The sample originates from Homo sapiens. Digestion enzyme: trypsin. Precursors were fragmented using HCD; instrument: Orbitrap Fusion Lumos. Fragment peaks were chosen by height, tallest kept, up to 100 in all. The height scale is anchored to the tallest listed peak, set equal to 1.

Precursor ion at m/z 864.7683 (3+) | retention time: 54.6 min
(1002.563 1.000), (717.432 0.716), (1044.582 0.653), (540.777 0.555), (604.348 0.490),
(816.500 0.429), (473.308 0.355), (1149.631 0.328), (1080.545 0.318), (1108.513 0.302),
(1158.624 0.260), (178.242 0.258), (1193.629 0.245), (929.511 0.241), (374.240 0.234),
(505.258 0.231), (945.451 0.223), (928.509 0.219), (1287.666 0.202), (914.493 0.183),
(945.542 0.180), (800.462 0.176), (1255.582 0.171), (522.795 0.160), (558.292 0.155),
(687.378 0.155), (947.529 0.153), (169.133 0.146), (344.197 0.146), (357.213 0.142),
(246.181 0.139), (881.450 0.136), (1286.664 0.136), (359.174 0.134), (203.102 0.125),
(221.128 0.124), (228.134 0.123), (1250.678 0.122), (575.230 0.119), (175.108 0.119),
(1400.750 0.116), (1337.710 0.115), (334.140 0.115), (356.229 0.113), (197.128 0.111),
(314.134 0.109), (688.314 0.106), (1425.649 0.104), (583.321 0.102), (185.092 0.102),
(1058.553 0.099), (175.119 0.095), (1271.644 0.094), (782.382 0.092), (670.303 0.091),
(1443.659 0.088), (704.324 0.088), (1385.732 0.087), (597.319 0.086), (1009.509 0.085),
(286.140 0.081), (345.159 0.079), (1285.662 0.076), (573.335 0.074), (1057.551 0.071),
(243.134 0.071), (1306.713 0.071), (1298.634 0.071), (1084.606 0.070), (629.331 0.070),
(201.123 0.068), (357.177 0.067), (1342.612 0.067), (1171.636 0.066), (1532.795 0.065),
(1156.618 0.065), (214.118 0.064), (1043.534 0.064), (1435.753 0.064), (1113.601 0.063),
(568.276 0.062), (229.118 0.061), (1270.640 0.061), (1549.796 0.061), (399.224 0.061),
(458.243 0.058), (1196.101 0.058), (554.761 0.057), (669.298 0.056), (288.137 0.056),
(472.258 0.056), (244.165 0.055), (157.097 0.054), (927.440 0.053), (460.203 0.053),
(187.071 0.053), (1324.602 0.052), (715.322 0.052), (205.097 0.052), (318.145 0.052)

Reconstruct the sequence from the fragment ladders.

Neutral mass 2591.283 Da (precursor m/z 864.7683, 3+).

From a start of water plus a proton (19.018), the y ions read from the C-terminal end:
y2 246.181: +227.163 = a gap, perhaps K + V
y3 374.240: +128.059 = Q
y4 473.308: +99.068 = V
y5 604.348: +131.040 = M
y6 717.432: +113.084 = L/I
y7 816.500: +99.068 = V
y8 945.542: +129.042 = E
y9 1002.563: +57.021 = G
y10 1149.631: +147.068 = F
y11 1250.678: +101.047 = T
y12 1337.710: +87.032 = S
Step from the last y ion to MH+: 1254.58 = a gap of unknown composition

b series, N-terminal end first, starting from the mass of a proton (1.007):
b2 203.102: +202.095 = a gap, perhaps A + M, or C + V, or T + T
b4 460.203: +257.101 = a gap, perhaps A + W, or E + Q
b5 575.230: +115.027 = D
b6 688.314: +113.084 = L/I
b8 945.451: +257.137 = a gap, perhaps E + K, or R + T
b9 1108.513: +163.062 = Y
b10 1255.582: +147.069 = F
b11 1342.612: +87.030 = S
b12 1443.659: +101.047 = T

Partial sequence: <gap 202.095><gap 257.101>DL<gap 257.137>YFSTFGEVLMVQ<gap 227.163>. Mass does not tell L from I, so L stands for either.

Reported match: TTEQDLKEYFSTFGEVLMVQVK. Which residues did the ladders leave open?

202.095 Da is TT, whose residues add up to 202.095.
257.101 Da is EQ, whose residues add up to 257.101.
257.137 Da is KE, whose residues add up to 257.138.
227.163 Da is VK, whose residues add up to 227.163.
Total: 2591.283 Da calculated, 2591.283 Da from the precursor.

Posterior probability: 99%
Ions assigned:
1002.563 → y_9
717.432 → y_6
604.348 → y_5
816.500 → y_7
473.308 → y_4
1149.631 → y_10
1108.513 → b_9
929.511 → y_8-NH3 13C
374.240 → y_3
945.451 → b_8
928.509 → y_8-NH3
945.542 → y_8
1255.582 → b_10
344.197 → int VLM
357.213 → y_3-NH3
246.181 → y_2
359.174 → int MVQ
203.102 → b_2
228.134 → int VQ
1250.678 → y_11
575.230 → b_5
175.108 → a_2
1337.710 → y_12
334.140 → int FGE
356.229 → y_3-H2O
314.134 → b_3-H2O
688.314 → b_6
1425.649 → b_12-H2O
185.092 → b_2-H2O
670.303 → b_6-H2O
1443.659 → b_12
286.140 → int GEV
201.123 → int DL-CO
357.177 → int QDL
1342.612 → b_11
568.276 → int KEYF
229.118 → int DL
399.224 → int GEVL
458.243 → int MVQV
554.761 → b_9++
472.258 → int LMVQ
927.440 → b_8-H2O
460.203 → b_4
187.071 → int GE
1324.602 → b_11-H2O
205.097 → int FG